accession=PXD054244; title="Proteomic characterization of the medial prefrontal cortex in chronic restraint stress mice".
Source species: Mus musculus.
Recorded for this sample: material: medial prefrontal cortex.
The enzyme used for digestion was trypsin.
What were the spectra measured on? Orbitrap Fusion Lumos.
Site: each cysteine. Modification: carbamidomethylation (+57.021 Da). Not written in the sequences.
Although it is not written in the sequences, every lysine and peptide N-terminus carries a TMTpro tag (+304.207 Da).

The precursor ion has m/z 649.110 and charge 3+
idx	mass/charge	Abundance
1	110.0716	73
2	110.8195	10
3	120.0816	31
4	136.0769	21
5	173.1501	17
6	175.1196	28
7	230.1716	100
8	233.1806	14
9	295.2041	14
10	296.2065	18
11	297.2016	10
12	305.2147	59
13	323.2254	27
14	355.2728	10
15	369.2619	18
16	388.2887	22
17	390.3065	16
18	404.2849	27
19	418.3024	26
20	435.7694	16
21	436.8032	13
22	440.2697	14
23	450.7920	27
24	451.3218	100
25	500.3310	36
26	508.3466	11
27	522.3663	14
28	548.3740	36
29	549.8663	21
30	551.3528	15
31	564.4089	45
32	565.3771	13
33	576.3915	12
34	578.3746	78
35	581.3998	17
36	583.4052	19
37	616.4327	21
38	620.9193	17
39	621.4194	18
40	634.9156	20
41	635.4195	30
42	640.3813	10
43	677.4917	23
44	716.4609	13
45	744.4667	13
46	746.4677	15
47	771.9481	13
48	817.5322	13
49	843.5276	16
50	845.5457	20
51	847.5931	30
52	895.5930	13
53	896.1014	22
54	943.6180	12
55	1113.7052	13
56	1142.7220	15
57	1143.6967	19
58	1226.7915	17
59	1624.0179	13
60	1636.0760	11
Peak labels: 136.08 imm(Y); 305.21 whole tag; 369.26 b1++; 450.79 b2++; 451.32 y1; 500.33 b3++; 549.87 b4++; 564.41 y2; 578.37 b5++; 634.92 b6++; 635.42 b6++ iso1; 677.49 y3; 847.59 y5
Peptide: KYVVGLIIK - 0.99
Mods: only the fixed ones | Organism: Mus musculus | Residues the ladder does not order: none